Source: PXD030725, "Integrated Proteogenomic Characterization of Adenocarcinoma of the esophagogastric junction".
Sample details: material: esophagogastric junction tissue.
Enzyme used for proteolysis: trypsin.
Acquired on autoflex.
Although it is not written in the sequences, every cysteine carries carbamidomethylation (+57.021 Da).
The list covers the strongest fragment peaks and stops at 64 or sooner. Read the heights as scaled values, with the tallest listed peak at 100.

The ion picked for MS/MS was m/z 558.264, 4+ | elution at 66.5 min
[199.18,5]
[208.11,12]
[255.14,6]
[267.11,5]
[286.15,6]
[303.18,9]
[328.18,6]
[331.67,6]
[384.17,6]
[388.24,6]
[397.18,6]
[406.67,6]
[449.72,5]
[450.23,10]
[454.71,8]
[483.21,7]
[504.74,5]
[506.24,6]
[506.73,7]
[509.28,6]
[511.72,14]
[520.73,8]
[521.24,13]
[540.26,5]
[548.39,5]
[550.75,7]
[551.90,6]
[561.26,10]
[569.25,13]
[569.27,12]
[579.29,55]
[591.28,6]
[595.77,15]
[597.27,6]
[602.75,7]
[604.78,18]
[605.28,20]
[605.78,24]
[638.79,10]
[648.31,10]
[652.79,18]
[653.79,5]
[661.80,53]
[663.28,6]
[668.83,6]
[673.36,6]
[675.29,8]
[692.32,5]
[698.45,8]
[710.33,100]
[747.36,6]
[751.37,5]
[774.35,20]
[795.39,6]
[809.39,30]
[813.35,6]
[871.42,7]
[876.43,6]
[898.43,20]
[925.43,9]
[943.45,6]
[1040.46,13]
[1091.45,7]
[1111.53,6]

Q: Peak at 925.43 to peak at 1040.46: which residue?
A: Gap: 115.03 | Match: aspartate (D) | Residue mass: 115.03

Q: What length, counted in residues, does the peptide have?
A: It contains 18 residues.

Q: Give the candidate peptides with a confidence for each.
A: EHNFFHLDPANVVMFEQR [99%]

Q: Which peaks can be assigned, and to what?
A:
267.11  b2
286.15  y2-NH3
303.18  y2
454.71  b7-NH3++
511.72  b8-H2O++
520.73  b8++
569.25  b9++
579.29  y4
595.77  b10-H2O++
604.78  b10++
605.28  b10++ isotope
605.78  b10++ 2nd isotope
652.79  b11-H2O++
661.80  b11++
675.29  b5
692.32  y5-H2O
710.33  y5
809.39  y6
925.43  b7
1040.46  b8